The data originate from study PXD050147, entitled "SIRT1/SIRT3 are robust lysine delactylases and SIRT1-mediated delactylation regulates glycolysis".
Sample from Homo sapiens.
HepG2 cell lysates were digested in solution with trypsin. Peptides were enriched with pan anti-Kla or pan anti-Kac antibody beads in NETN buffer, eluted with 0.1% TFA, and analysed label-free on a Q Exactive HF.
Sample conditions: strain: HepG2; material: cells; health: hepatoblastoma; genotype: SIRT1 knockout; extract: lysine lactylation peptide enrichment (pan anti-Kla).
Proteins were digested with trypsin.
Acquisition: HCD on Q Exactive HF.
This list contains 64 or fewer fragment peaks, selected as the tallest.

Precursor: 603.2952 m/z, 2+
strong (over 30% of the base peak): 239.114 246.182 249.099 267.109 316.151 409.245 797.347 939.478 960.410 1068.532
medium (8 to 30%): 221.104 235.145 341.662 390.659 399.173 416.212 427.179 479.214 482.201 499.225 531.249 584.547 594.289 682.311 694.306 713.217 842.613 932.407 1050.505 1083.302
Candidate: HESQK[Lactyl]DYVK (0.75)
Assignments:
a2: 239.114
y2: 246.182
b2-H2O: 249.099
b2: 267.109
internal K[Lactyl]D: 316.151
b5²⁺: 341.662
b6-NH3²⁺: 390.659
b6²⁺: 399.173
y3: 409.245
internal SQK[Lactyl]: 416.212
internal K[Lactyl]DY: 479.214
b4: 482.201
p-H2O²⁺: 594.289
b5: 682.311
b6: 797.347
a7: 932.407
y7: 939.478
b7: 960.410
y8-H2O: 1050.505
y8: 1068.532